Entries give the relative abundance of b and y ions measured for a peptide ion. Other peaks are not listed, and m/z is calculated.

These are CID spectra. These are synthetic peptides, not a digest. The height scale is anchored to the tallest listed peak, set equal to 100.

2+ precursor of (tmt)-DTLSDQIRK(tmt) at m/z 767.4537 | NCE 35
595.36 <100> y8++
773.52 <37> y4
761.39 <22> b5
376.28 <14> y1
387.26 <12> y4++
1189.71 <12> y8
345.20 <11> b1
1158.63 <8> b8
975.58 <7> y6
446.24 <6> b2
559.33 <6> b3
579.82 <6> b8++
889.45 <6> b6
646.36 <5> b4
1088.66 <4> y7
532.38 <3> y2
888.55 <3> y5
1002.53 <3> b7
544.83 <2> y7++
645.46 <2> y3
488.29 <1> y6++

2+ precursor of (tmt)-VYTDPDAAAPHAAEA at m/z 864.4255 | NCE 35
819.90 <100> b14++
708.38 <92> b4
1133.57 <89> b9
755.38 <57> b13++
719.86 <55> b12++
1020.47 <49> y11
595.28 <39> y6
684.34 <39> b11++
920.46 <29> b6
1062.53 <20> b8
808.39 <16> y9
666.32 <8> y7
805.43 <7> b5
991.49 <6> b7
498.23 <5> y5
737.36 <4> y8
1135.50 <4> y12
329.24 <3> b1
492.30 <3> b2
593.35 <3> b3
1399.61 <3> y14
923.42 <2> y10
1236.55 <2> y13
618.78 <1> y13++
700.31 <1> y14++
1230.62 <1> b10
1367.68 <1> b11

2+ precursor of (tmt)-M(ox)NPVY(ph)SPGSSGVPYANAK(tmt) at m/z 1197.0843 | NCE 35
892.51 <100> y6
1501.66 <40> b12
1376.74 <37> y12
1463.77 <26> y13
930.40 <20> b5
1017.43 <14> b6
1902.92 <13> y16
1048.60 <12> y8
1135.63 <12> y9
491.25 <10> b2
632.39 <9> y4
376.28 <7> y1
1706.80 <7> y14
561.36 <6> y3
687.37 <6> b4
1222.66 <6> y10
1279.68 <5> y11
447.31 <4> y2
991.58 <4> y7
1008.99 <4> y17++
1114.48 <4> b7
1171.51 <4> b8
795.46 <3> y5
1761.78 <3> b14
1832.81 <3> b15
1946.86 <3> b16
377.21 <2> b1
1805.87 <2> y15
588.30 <1> b3
903.44 <1> y15++
1345.57 <1> b10

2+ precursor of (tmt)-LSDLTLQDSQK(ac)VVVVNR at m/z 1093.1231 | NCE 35
1070.63 <100> y9
545.31 <59> b3
1115.61 <59> b8
1640.93 <36> y14
1527.85 <28> y13
759.45 <27> b5
1000.59 <24> b7
1185.66 <24> y10
1426.80 <23> y12
1313.72 <22> y11
872.53 <20> b6
1599.88 <18> b12
1698.95 <18> b13
658.40 <16> b4
487.30 <14> y4
1842.99 <13> y16
1798.02 <12> b14
586.37 <11> y5
1500.81 <10> b11
1897.08 <10> b15
685.44 <9> y6
750.91 <9> b11++
430.29 <8> b2
388.23 <7> y3
1330.71 <7> b10
855.54 <6> y7
983.60 <5> y8
1202.65 <5> b9
343.25 <4> b1
1755.96 <4> y15
593.33 <3> y10++
713.90 <3> y12++
764.43 <3> y13++
800.44 <2> b12++
820.97 <2> y14++
949.05 <2> b15++
849.98 <1> b13++
922.00 <1> y16++

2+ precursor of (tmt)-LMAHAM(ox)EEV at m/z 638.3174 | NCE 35
579.78 <100> b8++
515.26 <30> b7++
450.74 <20> b6++
682.39 <14> b4
753.43 <10> b5
377.22 <6> b5++
545.33 <6> b3
341.70 <5> b4++
523.21 <4> y4
594.24 <4> y5
474.29 <3> b2
343.25 <2> b1
731.30 <2> y6
900.46 <2> b6
376.17 <1> y3
802.34 <1> y7